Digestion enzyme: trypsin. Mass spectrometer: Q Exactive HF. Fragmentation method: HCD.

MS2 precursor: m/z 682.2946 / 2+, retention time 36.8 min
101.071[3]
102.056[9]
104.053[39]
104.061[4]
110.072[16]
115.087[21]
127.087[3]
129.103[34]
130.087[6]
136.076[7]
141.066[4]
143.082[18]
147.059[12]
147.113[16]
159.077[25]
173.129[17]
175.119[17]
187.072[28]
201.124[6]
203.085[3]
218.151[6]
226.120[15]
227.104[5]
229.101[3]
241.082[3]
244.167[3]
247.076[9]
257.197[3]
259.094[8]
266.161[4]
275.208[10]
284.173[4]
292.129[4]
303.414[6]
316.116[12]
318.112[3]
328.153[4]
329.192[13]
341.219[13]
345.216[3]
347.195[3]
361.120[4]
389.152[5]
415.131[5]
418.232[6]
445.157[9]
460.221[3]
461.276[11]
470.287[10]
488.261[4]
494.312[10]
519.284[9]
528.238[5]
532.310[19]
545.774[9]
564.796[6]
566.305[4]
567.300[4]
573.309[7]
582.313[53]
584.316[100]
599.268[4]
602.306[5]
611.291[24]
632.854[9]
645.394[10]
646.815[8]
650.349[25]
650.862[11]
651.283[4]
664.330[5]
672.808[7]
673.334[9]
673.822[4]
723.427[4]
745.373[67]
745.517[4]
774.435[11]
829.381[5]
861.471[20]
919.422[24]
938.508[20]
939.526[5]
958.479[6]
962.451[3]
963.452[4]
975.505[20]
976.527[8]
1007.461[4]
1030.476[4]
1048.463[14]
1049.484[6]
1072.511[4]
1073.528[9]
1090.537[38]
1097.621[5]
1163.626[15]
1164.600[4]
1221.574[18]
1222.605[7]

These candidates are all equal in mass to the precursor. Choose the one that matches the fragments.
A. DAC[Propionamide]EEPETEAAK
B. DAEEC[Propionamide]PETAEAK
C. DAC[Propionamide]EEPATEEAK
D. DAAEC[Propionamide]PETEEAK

Option B, DAEEC[Propionamide]PETAEAK.

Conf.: probable, 90%
Assignments:
| m/z | ion |
|---|---|
| 102.056 | imm. E |
| 129.103 | y1-H2O |
| 130.087 | y1-NH3 |
| 147.113 | y1 |
| 159.077 | a2 |
| 187.072 | b2 |
| 201.124 | y2-NH3 |
| 218.151 | y2 |
| 316.116 | b3 |
| 328.153 | internal PET |
| 347.195 | y3 |
| 418.232 | y4 |
| 445.157 | b4 |
| 460.221 | y8++ |
| 519.284 | y5 |
| 599.268 | internal PETAEA |
| 745.373 | y7 |
| 919.422 | y8 |
| 1048.463 | y9 |